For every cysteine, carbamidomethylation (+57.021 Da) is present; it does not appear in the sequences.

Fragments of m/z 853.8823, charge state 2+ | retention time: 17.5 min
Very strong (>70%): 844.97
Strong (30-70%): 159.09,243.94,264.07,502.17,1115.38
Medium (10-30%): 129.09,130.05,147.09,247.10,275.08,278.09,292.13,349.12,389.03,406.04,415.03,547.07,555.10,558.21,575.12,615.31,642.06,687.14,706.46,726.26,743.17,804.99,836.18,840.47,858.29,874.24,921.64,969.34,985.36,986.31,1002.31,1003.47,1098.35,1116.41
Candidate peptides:
* QYNWEQDQISHMK - 0.99
Molecular formula: C74H107N21O24S; Theoretical neutral mass: 1705.7519 Da; Mass error: -1.1 ppm; Bonds covered: 11 of 12; Stretches of unproven order: Q1-Y2
Fragment ions:
- 147.09: y1+
- 278.09: y2+
- 415.03: y3+
- 502.17: y4+
- 615.31: y5+
- 743.17: y6+
- 858.29: y7+
- 986.31: y8+
- 1115.38: y9+
- 558.21: y9++
- 292.13: b2+
- 406.04: b3+
- 129.09: y1-H2O+
- 726.26: y6-NH3+
- 969.34: y8-NH3+
- 1098.35: y9-NH3+
- 275.08: b2-NH3+
- 389.03: b3-NH3+
- 575.12: b4-NH3+
- 264.07: a2+
- 844.97: precursor-H2O++
- 159.09: immonium W
- 1116.41: y9+ isotope

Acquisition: The study covers Drosophila melanogaster and Homo sapiens. Conditions of this sample: strain: S2. Peptides were produced with trypsin as the protease. The spectra were recorded on Orbitrap Fusion. MS2 resolution: low (0.5 m/z tolerance).